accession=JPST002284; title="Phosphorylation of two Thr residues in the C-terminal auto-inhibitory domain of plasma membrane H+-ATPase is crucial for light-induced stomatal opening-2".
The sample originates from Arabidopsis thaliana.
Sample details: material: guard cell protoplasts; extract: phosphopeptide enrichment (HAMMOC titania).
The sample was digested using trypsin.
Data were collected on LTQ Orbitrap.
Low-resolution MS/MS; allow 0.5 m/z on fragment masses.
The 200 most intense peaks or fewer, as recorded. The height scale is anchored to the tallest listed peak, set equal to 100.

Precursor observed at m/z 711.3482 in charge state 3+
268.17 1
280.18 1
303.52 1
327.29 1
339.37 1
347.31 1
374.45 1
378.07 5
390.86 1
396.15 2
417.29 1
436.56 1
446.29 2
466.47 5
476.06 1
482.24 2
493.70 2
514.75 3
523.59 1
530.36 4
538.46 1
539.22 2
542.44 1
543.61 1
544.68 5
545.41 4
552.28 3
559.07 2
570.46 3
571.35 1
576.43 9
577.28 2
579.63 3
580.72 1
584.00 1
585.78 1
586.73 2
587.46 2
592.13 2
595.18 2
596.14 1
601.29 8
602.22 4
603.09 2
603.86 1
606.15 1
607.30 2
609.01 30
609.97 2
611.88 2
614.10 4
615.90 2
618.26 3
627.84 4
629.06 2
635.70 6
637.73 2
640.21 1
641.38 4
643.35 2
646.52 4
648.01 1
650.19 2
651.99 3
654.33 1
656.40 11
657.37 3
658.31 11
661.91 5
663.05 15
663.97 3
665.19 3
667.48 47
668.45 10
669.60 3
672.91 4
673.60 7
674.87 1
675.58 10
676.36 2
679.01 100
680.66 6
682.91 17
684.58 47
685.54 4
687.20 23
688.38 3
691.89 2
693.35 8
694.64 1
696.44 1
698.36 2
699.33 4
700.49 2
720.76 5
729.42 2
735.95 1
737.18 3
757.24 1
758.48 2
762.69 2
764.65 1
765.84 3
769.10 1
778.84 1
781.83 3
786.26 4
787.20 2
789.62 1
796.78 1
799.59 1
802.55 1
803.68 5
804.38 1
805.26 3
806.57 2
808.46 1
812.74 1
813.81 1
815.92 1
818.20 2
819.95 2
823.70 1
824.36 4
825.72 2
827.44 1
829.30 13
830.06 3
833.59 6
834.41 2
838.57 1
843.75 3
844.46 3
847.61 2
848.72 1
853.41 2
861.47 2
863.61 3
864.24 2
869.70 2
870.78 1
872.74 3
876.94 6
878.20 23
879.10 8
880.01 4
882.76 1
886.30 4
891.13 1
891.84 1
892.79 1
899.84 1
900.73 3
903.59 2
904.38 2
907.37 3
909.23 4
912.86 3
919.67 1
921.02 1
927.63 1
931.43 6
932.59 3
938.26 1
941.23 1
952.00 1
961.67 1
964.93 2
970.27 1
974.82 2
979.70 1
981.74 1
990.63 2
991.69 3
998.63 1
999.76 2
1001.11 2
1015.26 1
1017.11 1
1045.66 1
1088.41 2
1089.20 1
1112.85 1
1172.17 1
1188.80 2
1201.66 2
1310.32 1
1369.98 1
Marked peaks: 570.46 (y5), 667.48 (y6 +P), 931.43 (y8 +PS(+79.97)), 878.20 (y15²⁺), 378.07 (b3 +LPS(+79.97)), 675.58 (b6 +PSI), 1201.66 (b10), 833.59 (y8-H3PO4), 737.18 (y13-H3PO4²⁺), 609.01 (y16-H3PO4³⁺), 658.31 (b6-NH3), 684.58 (b12-H3PO4²⁺), 829.30 (y15-H3PO4²⁺ or y14²⁺), 679.01 (parent-H3PO4³⁺), 571.35 (y5 isotope), 668.45 (y6 isotope), 834.41 (y8-H3PO4 isotope)
Likeliest peptide: LPS(+79.97)PSIEQRLPS(+79.97)PPVAQR
Confidence in the match: firm, 99%
Elemental formula: C87H148N26O32P2; Calculated monoisotopic mass: 2131.0228 Da; Precursor error: -0.0 ppm; Matched intensity: 42%; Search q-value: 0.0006; Measured neutral mass: 2131.023 Da; Stretches of unproven order: L1-S3, P4-I6, E7-L10, P11-S12, P14-R18